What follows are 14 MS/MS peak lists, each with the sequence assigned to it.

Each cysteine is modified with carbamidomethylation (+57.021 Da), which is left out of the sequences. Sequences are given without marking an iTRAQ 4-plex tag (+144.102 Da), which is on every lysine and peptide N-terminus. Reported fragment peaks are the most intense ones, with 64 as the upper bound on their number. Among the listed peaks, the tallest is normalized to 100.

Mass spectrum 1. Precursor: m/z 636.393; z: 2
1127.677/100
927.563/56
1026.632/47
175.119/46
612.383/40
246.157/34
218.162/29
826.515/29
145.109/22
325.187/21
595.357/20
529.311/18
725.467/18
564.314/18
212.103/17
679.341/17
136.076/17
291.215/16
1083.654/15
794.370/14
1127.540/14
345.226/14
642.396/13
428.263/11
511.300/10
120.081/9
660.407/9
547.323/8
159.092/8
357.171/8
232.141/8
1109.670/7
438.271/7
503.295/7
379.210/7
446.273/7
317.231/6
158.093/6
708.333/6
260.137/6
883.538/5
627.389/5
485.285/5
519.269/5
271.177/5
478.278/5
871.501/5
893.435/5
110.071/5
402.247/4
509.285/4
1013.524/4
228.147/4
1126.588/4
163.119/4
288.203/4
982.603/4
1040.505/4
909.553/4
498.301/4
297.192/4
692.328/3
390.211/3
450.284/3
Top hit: TVTTLPNILR (confidence 99%)
Labelled peaks: y1+ = 175.12, y2+ = 288.20, y5+ = 612.38, y6+ = 725.47, y7+ = 826.52, y8+ = 927.56, y9+ = 1026.63, b1+ = 246.16, b2+ = 345.23, b3+ = 446.27, b4+ = 547.32, b5+ = 660.41, b7+ = 871.50, y1-NH3+ = 158.09, y2-NH3+ = 271.18, y4-NH3+ = 498.30, y5-NH3+ = 595.36, y8-H2O+ = 909.55, b3-H2O+ = 428.26, b4-H2O+ = 529.31, b5-H2O+ = 642.40, a1+ = 218.16, a2+ = 317.23, parent-H2O++ = 627.39, int(PN) = 212.10, int(LPN) = 325.19, int(LPNI) = 438.27, whole tag = 145.11

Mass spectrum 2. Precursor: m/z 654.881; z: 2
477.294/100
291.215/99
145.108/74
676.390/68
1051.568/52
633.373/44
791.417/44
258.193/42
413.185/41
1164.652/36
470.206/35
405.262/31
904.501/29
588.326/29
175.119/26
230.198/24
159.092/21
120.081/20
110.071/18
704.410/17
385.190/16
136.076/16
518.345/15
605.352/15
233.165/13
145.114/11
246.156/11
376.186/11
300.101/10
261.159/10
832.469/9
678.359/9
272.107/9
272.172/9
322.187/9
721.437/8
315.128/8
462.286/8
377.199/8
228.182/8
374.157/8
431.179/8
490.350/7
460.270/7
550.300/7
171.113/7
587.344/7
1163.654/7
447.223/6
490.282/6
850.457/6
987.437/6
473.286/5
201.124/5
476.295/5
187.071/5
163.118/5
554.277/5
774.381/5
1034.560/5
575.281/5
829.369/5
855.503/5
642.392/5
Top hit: IFIDAQWK (confidence 99%)
Labelled peaks: y1+ = 291.22, y2+ = 477.29, y3+ = 605.35, y4+ = 676.39, y5+ = 791.42, y6+ = 904.50, y7+ = 1051.57, b1+ = 258.19, b2+ = 405.26, b3+ = 518.35, b4+ = 633.37, b5+ = 704.41, b6+ = 832.47, y2-NH3+ = 460.27, y3-H2O+ = 587.34, y3-NH3+ = 588.33, a1+ = 230.20, a3+ = 490.35, int(DA) = 187.07, int(FI-CO) = 233.17, int(FI) = 261.16, int(DAQ) = 315.13, int(FID) = 376.19, int(FIDA) = 447.22, immonium F = 120.08, immonium W = 159.09, whole tag = 145.11

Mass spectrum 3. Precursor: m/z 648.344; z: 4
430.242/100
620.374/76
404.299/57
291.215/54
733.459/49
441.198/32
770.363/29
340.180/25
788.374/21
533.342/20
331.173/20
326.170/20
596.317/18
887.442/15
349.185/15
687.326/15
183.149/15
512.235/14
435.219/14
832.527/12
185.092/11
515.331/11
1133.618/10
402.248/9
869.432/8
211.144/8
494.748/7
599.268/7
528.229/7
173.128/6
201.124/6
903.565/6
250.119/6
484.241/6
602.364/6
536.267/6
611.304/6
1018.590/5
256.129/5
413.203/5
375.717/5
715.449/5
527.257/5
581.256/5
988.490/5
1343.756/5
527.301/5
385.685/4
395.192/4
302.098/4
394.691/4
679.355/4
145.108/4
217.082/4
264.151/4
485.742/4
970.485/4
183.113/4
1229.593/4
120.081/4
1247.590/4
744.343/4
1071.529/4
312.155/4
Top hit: GEVPCTVTTASPLDDAVLSELK (confidence 99%)
Labelled peaks: y1+ = 291.22, y2+ = 404.30, y3+ = 533.34, y4+ = 620.37, y5+ = 733.46, y6+ = 832.53, y7+ = 903.57, y8+ = 1018.59, y9+ = 1133.62, y11+ = 1343.76, b2+ = 331.17, b3+ = 430.24, b5+ = 687.33, b6+ = 788.37, b7+ = 887.44, b8+ = 988.49, y3-H2O+ = 515.33, y4-H2O+ = 602.36, y5-H2O+ = 715.45, b6-H2O+ = 770.36, b7-H2O+ = 869.43, b8-H2O+ = 970.49, b9-H2O+ = 1071.53, b11-H2O+ = 1229.59, a3+ = 402.25, int(TV-CO) = 173.13, int(TV-H2O) = 183.11, int(PL-CO) = 183.15, int(SP) = 185.09, int(TV) = 201.12, int(PL) = 211.14, int(SE) = 217.08, int(ASP) = 256.13, int(DDA) = 302.10, int(EVP) = 326.17, int(SPLD) = 413.20, int(PLDD) = 441.20, int(PLDDA) = 512.24, int(PLDDAV) = 611.30, whole tag = 145.11

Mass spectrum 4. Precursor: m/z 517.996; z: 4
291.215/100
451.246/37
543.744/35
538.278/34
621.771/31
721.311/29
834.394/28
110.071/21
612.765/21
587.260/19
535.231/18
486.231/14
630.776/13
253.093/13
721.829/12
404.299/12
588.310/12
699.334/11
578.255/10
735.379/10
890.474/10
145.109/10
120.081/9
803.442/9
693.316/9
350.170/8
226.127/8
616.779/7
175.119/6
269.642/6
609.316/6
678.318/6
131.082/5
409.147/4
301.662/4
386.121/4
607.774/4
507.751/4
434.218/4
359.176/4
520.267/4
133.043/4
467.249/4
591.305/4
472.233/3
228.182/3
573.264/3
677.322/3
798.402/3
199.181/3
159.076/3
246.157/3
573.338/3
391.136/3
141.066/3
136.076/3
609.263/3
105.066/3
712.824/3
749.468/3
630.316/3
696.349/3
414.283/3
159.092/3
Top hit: TCEWIHDSSLSASCK (confidence 99%)
Labelled peaks: y1+ = 291.22, y2+ = 451.25, y2++ = 226.13, y3+ = 538.28, y3++ = 269.64, y4+ = 609.32, y5+ = 696.35, b1+ = 246.16, b3+ = 535.23, b4+ = 721.31, b5+ = 834.39, b6++ = 486.23, b7++ = 543.74, b8++ = 587.26, b9++ = 630.78, y2-NH3+ = 434.22, y3-H2O+ = 520.27, y4-H2O+ = 591.31, b8-H2O++ = 578.26, b9-H2O++ = 621.77, b10-H2O++ = 678.32, b11-H2O++ = 721.83, a4+ = 693.32, int(SA-CO) = 131.08, int(SA-H2O) = 141.07, int(SA) = 159.08, int(HD) = 253.09, immonium H = 110.07, immonium C(cam) = 133.04, immonium W = 159.09, whole tag = 145.11

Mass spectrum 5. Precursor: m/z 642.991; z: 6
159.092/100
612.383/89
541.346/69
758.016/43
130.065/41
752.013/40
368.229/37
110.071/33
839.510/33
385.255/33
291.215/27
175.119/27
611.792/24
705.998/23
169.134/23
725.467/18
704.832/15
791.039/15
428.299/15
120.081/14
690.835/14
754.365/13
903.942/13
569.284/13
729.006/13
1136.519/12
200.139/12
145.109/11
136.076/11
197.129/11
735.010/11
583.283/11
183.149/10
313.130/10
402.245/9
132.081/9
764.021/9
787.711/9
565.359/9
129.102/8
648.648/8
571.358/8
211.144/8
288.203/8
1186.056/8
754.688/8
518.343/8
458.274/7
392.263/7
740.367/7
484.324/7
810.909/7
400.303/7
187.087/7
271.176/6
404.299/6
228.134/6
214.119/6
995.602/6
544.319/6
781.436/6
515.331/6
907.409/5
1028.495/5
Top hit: LGIHSESCHGWVLGEHGDSSVPVWSGVNIAGVPLR (confidence 90%)
Labelled peaks: y1+ = 175.12, y2+ = 288.20, y3+ = 385.26, y4+ = 484.32, y5+ = 541.35, y5++ = 271.18, y6+ = 612.38, y7+ = 725.47, y8+ = 839.51, y10+ = 995.60, b3+ = 428.30, b4+ = 565.36, b6+ = 781.44, b8+ = 1028.50, b9++ = 583.28, b10++ = 611.79, b11++ = 704.83, b12++ = 754.37, b13++ = 810.91, b15++ = 903.94, b16+++ = 648.65, b18+++ = 706.00, b19+++ = 735.01, b20+++ = 764.02, y3-NH3+ = 368.23, b20-H2O++ = 1136.52, b21-H2O++ = 1186.06, a3+ = 400.30, int(VP-CO) = 169.13, int(PL-CO) = 183.15, int(VP) = 197.13, int(NI-CO) = 200.14, int(PL) = 211.14, int(VN) = 214.12, int(NI) = 228.13, immonium H = 110.07, immonium W = 159.09, whole tag = 145.11

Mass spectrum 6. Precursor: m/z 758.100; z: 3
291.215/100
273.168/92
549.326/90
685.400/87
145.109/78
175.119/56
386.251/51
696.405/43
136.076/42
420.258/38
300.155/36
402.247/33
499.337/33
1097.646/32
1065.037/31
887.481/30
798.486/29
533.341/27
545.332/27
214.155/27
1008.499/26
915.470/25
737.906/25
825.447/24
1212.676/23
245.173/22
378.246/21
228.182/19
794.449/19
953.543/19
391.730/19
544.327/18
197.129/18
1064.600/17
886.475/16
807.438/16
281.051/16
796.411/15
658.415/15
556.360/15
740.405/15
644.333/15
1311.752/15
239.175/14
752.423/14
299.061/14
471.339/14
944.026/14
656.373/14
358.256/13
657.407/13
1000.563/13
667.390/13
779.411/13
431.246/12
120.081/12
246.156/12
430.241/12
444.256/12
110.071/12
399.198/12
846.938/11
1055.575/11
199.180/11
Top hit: QLLGELYVDKEYLEK (confidence 99%)
Labelled peaks: y1+ = 291.22, y2+ = 420.26, y3+ = 533.34, y4+ = 696.41, y5+ = 825.45, y6+ = 1097.65, y6++ = 549.33, y7+ = 1212.68, y8+ = 1311.75, y8++ = 656.37, y9++ = 737.91, y10++ = 794.45, y12++ = 887.48, y13++ = 944.03, y14++ = 1000.56, b1+ = 273.17, b2+ = 386.25, b3+ = 499.34, b4+ = 556.36, b5+ = 685.40, b6+ = 798.49, y2-H2O+ = 402.25, y5-H2O+ = 807.44, b5-H2O+ = 667.39, a1+ = 245.17, a2+ = 358.26, a3+ = 471.34, a5+ = 657.41, parent-NH3+++ = 752.42, int(LGE) = 300.16, immonium Y = 136.08, whole tag = 145.11

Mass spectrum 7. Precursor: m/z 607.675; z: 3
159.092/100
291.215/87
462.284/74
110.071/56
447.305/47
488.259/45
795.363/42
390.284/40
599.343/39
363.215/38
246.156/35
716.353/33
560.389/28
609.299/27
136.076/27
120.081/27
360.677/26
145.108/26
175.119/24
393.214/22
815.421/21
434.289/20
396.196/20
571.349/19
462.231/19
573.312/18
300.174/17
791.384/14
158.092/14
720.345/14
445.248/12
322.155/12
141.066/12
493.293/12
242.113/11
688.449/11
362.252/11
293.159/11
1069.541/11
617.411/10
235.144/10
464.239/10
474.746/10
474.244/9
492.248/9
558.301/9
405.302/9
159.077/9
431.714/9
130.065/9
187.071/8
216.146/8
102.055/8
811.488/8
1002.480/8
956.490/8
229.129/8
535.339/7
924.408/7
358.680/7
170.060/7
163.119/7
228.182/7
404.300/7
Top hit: SQNVM[+15.9949]AAASIANIVK (confidence 99%)
Labelled peaks: y1+ = 291.22, y2+ = 390.28, y4+ = 617.41, y5+ = 688.45, b3+ = 474.24, b4+ = 573.31, b5+ = 720.35, b6+ = 791.38, b9-CH4SO+ = 956.49, b9-H2O+ = 1002.48, whole tag = 145.11

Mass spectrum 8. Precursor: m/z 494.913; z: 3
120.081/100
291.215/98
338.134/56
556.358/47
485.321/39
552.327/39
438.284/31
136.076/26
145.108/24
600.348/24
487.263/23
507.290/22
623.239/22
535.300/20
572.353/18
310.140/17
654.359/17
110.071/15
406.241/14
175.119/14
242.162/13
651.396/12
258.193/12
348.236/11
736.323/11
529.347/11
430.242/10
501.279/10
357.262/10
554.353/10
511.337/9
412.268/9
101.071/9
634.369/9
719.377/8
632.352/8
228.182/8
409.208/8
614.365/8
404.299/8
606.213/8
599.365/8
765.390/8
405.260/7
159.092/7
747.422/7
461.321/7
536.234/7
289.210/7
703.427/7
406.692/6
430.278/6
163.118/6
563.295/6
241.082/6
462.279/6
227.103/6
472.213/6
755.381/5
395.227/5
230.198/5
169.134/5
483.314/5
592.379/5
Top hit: LGDGLFLQCCR (confidence 99%)
Labelled peaks: y1+ = 175.12, y4+ = 623.24, y5+ = 736.32, b1+ = 258.19, b3+ = 430.24, b4+ = 487.26, b5+ = 600.35, b6+ = 747.42, y4-NH3+ = 606.21, a1+ = 230.20, a5+ = 572.35, immonium Q = 101.07, immonium F = 120.08, whole tag = 145.11

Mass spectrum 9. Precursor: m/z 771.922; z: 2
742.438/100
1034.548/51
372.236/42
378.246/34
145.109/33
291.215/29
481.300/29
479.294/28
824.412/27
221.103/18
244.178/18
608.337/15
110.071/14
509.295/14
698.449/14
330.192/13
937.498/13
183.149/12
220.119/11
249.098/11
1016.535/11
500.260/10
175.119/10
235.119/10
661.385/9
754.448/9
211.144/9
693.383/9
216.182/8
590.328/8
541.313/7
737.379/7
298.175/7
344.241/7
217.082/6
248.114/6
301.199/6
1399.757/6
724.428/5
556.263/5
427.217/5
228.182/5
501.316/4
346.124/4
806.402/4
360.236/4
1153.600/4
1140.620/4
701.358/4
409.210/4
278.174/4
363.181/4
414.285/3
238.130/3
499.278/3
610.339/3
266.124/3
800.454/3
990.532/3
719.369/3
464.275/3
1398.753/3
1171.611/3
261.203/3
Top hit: VQHPLSEETSK (confidence 99%)
Labelled peaks: y1+ = 291.22, y2+ = 378.25, y3+ = 479.29, y4+ = 608.34, y5+ = 737.38, y6+ = 824.41, y7+ = 937.50, y8+ = 1034.55, y9+ = 1171.61, b1+ = 244.18, b2+ = 372.24, b3+ = 509.30, y2-H2O+ = 360.24, y4-H2O+ = 590.33, y5-H2O+ = 719.37, y6-H2O+ = 806.40, y8-H2O+ = 1016.54, y9-H2O+ = 1153.60, a1+ = 216.18, a2+ = 344.24, a3+ = 481.30, int(PL-CO) = 183.15, int(PL) = 211.14, int(SE) = 217.08, int(HP) = 235.12, int(QH-CO) = 238.13, int(QH) = 266.12, int(PLS) = 298.18, int(SEE) = 346.12, int(PLSE) = 427.22, int(PLSEE) = 556.26, immonium H = 110.07, whole tag = 145.11

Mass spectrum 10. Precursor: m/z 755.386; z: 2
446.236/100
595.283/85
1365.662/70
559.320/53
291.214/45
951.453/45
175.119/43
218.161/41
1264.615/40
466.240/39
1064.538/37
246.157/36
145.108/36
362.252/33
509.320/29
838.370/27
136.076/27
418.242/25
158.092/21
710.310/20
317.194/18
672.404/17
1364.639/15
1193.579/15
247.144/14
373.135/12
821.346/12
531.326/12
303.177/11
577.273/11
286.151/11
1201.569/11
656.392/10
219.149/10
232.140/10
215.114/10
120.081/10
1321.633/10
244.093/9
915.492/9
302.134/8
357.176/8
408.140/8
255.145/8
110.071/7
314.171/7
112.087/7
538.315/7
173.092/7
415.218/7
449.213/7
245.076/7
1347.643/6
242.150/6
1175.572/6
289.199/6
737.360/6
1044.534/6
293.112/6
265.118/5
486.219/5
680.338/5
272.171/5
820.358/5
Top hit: TAELLQDEYAGR (confidence 99%)
Labelled peaks: y1+ = 175.12, y2+ = 232.14, y3+ = 303.18, y4+ = 466.24, y5+ = 595.28, y6+ = 710.31, y7+ = 838.37, y8+ = 951.45, y9+ = 1064.54, y10+ = 1193.58, y11+ = 1264.62, b1+ = 246.16, b2+ = 317.19, b3+ = 446.24, b4+ = 559.32, b5+ = 672.40, b7+ = 915.49, b8+ = 1044.53, y1-NH3+ = 158.09, y2-NH3+ = 215.11, y3-NH3+ = 286.15, y4-NH3+ = 449.21, y5-H2O+ = 577.27, y7-H2O+ = 820.36, y7-NH3+ = 821.35, y10-H2O+ = 1175.57, a1+ = 218.16, a2+ = 289.20, a3+ = 418.24, a4+ = 531.33, int(LQ) = 242.15, int(QD) = 244.09, int(DE) = 245.08, int(EY-CO) = 265.12, int(EY) = 293.11, int(AEL) = 314.17, int(LQD) = 357.18, int(QDE) = 373.14, int(DEY) = 408.14, int(LQDE) = 486.22, immonium R-NH3 = 112.09, immonium Y = 136.08, whole tag = 145.11

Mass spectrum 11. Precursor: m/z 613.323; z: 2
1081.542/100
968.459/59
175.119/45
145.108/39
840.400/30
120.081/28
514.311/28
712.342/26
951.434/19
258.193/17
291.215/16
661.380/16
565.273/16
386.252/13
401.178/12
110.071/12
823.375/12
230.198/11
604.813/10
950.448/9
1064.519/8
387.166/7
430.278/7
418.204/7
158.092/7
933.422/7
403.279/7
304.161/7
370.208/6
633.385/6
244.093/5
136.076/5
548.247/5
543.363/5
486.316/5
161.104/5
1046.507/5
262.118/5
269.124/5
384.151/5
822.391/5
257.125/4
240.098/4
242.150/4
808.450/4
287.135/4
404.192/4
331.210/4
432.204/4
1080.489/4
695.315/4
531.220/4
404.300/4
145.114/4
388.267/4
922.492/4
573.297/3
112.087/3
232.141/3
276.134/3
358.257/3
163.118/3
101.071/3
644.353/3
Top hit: LQQFFNER (confidence 99%)
Labelled peaks: y1+ = 175.12, y2+ = 304.16, y3+ = 418.20, y4+ = 565.27, y5+ = 712.34, y6+ = 840.40, y7+ = 968.46, b1+ = 258.19, b2+ = 386.25, b3+ = 514.31, b4+ = 661.38, b5+ = 808.45, b6+ = 922.49, y1-NH3+ = 158.09, y2-NH3+ = 287.14, y3-NH3+ = 401.18, y4-NH3+ = 548.25, y5-NH3+ = 695.32, y6-H2O+ = 822.39, y6-NH3+ = 823.38, y7-H2O+ = 950.45, y7-NH3+ = 951.43, b4-NH3+ = 644.35, a1+ = 230.20, a2+ = 358.26, a3+ = 486.32, a4+ = 633.39, parent-NH3++ = 604.81, int(NE) = 244.09, int(QQ) = 257.13, int(FN) = 262.12, int(QF) = 276.13, int(QQF) = 404.19, immonium Q = 101.07, immonium R-NH3 = 112.09, immonium F = 120.08, whole tag = 145.11

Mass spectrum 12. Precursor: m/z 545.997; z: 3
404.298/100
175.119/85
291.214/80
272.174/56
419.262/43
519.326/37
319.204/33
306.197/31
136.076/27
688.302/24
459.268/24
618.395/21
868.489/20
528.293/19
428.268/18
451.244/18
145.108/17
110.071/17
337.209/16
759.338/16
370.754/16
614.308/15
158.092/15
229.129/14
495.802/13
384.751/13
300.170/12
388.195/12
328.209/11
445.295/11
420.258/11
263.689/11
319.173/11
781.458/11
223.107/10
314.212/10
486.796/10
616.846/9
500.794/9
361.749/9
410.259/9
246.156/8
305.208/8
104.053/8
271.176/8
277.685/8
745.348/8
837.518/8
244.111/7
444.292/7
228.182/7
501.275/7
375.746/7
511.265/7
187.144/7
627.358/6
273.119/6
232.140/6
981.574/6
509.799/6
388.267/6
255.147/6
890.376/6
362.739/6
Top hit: KHTLSYVDIK (confidence 99%)
Labelled peaks: y1+ = 291.21, y2+ = 404.30, y3+ = 519.33, y4+ = 618.40, y5+ = 781.46, y6+ = 868.49, y7+ = 981.57, b2++ = 277.69, b3++ = 328.21, b4++ = 384.75, b5++ = 428.27, b6++ = 509.80, b8++ = 616.85, b3-H2O++ = 319.20, b4-H2O++ = 375.75, b5-H2O+ = 837.52, b5-H2O++ = 419.26, b6-H2O++ = 500.79, immonium H = 110.07, immonium Y = 136.08, whole tag = 145.11

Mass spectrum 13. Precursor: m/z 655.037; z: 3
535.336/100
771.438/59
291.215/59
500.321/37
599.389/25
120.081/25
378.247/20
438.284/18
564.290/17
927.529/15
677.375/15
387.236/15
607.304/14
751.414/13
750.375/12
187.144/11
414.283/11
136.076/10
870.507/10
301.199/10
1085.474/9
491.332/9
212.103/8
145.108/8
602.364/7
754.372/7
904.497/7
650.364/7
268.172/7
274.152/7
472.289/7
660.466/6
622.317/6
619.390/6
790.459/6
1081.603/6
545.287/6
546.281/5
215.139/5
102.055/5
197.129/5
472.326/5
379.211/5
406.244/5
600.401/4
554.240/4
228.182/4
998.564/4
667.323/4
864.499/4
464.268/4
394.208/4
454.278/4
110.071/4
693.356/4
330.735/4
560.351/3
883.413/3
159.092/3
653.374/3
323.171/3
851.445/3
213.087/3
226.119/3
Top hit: EILVGDVGATITDPFK (confidence 99%)
Labelled peaks: y1+ = 291.22, y2+ = 438.28, y3+ = 535.34, y3++ = 268.17, y4+ = 650.36, y5+ = 751.41, y6+ = 864.50, b1+ = 274.15, b2+ = 387.24, b3+ = 500.32, b4+ = 599.39, b6+ = 771.44, b7+ = 870.51, b8+ = 927.53, b9+ = 998.56, b10-H2O+ = 1081.60, a3+ = 472.33, int(TI-CO) = 187.14, int(TI-H2O) = 197.13, int(DP) = 213.09, int(TI) = 215.14, immonium E = 102.06, immonium F = 120.08, whole tag = 145.11

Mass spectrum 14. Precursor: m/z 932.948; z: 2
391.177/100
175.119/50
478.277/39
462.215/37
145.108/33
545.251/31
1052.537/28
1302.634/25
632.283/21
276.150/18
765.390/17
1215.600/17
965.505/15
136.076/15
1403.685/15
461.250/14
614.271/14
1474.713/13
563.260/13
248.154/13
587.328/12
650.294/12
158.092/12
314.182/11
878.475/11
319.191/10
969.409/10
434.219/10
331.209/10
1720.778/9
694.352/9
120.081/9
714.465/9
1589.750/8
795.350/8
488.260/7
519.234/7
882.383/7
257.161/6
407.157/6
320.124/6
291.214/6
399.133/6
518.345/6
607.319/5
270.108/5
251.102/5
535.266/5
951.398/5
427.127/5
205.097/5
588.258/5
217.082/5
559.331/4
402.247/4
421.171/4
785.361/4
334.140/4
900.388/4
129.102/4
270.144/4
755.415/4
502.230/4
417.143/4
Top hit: MDATSYSSIASEFGVR (confidence 99%)
Labelled peaks: y1+ = 175.12, y3+ = 331.21, y4+ = 478.28, y5+ = 607.32, y6+ = 694.35, y7+ = 765.39, y8+ = 878.48, y9+ = 965.51, y10+ = 1052.54, y11+ = 1215.60, y12+ = 1302.63, y13+ = 1403.69, y14+ = 1474.71, y15+ = 1589.75, b1+ = 276.15, b2+ = 391.18, b3+ = 462.22, b4+ = 563.26, b5+ = 650.29, b7+ = 900.39, y1-NH3+ = 158.09, y2-NH3+ = 257.16, y3-NH3+ = 314.18, y4-NH3+ = 461.25, b4-H2O+ = 545.25, b5-H2O+ = 632.28, b6-H2O+ = 795.35, b7-H2O+ = 882.38, b8-H2O+ = 969.41, a1+ = 248.15, a3+ = 434.22, a4+ = 535.27, int(FG) = 205.10, int(SE) = 217.08, int(SY) = 251.10, int(EFG) = 334.14, int(SEFG) = 421.17, immonium F = 120.08, immonium Y = 136.08, whole tag = 145.11

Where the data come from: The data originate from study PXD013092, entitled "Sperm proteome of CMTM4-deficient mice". The analysed material came from Mus musculus. Sample conditions: material: sperm; itraq mix: Cmtm4 knockout and wild type. Digestion protease: trypsin. MS instrument: Q Exactive.